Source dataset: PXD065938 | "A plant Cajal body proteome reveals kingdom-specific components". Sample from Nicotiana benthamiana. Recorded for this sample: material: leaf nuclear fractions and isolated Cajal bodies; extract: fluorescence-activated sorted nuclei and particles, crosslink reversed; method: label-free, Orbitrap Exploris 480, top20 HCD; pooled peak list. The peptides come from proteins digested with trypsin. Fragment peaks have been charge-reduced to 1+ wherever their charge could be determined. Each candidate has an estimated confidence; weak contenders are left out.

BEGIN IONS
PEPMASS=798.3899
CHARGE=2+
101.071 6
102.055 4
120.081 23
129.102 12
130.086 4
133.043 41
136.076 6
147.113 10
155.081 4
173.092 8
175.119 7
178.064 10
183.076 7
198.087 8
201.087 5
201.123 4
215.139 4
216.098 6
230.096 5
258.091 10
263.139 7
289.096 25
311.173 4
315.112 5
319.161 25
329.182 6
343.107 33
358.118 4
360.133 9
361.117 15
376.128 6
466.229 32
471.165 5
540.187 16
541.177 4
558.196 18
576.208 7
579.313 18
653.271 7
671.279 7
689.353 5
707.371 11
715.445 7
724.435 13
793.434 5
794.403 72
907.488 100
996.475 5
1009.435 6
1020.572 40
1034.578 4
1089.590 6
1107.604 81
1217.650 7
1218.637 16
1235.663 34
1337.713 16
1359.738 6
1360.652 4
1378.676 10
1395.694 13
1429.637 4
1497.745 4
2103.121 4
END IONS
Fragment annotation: y1 +K 147.113 | y3 +GD 319.161 | y4 +F 466.229 | y5 +L 579.313 | y6 +Q 707.371 | y7 +S 794.403 | y8 +L 907.488 | y9 +I 1020.572 | y10 +S 1107.604 | y11 +Q 1235.663 | y12 +C(+57.02) 1395.694 | b2 +EA 201.087 | b3 +C(+57.02) 361.117 | b5 +QS 576.208 | y1-H2O 129.102 | y1-NH3 130.086 | y10-H2O 1089.590 | y11-H2O 1217.650 | y11-NH3 1218.637 | y12-NH3 1378.676 | b2-H2O 183.076 | b3-H2O 343.107 | b4-H2O 471.165 | b5-H2O 558.196 | b6-H2O 671.279 | a1 102.055 | a2 173.092 | internal QS-H2O 198.087 | internal SI 201.123 | internal QS 216.098 | internal C(+57.02)Q 289.096 | internal QSI-H2O 311.173 | internal QSI 329.182 | internal C(+57.02)QS-H2O 358.118 | internal AC(+57.02)Q 360.133 | internal C(+57.02)QS 376.128 | Q immonium 101.071 | F immonium 120.081 | C(cam) immonium 133.043
Proposed peptide: EAC(+57.02)QSILSQLFGDK (confident, 99%)
Chemical formula: C68H110N18O24S
Calculated mass: 1594.7661 Da
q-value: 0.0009
Order not fixed by the main ion series: E1-A2, G12-D13